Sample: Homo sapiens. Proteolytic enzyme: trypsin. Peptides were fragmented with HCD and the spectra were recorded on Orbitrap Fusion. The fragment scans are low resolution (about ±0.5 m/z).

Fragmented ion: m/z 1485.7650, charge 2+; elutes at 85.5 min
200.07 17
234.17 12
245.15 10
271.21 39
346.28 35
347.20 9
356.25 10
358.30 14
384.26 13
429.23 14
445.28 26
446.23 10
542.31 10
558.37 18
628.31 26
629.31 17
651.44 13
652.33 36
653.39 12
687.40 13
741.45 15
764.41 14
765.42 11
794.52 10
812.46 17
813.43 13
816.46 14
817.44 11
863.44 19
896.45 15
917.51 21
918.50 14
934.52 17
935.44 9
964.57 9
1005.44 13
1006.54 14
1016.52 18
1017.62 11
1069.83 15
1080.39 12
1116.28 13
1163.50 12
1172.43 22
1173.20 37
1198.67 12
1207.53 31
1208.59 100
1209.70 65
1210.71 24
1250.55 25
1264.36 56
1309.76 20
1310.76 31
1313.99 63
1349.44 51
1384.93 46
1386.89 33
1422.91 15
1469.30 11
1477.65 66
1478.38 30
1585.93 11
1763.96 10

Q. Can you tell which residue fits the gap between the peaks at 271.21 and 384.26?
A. The separation is 113.05, consistent with leucine or isoleucine (L/I) at residue mass 113.08.

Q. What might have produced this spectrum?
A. AQALEDLAGFKELFQTPGHTEELVAAGK (confidence 99%)

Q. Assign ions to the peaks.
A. [(1208.59, "y12"), (1477.65, "parent-NH3²⁺"), (1209.70, "y12+i"), (271.21, "b3"), (346.28, "y4"), (1386.89, "b13"), (628.31, "b6"), (445.28, "y5"), (1172.43, "y22²⁺"), (917.51, "y9"), (1309.76, "y13"), (1016.52, "b10"), (558.37, "y6"), (812.46, "b8"), (200.07, "b2"), (741.45, "b7"), (918.50, "y9+i"), (816.46, "y8"), (687.40, "y7"), (384.26, "b4"), (1080.39, "y20²⁺"), (1017.62, "b10+i"), (794.52, "b8-H2O"), (446.23, "y5+i"), (356.25, "a4")]

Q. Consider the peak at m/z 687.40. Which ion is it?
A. mz=687.40; ion=y7; description=the last 7 residues (ELVAAGK), charge 1+

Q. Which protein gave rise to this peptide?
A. Proliferation marker protein Ki-67 (MKI67, P46013), residues 1218 to 1245.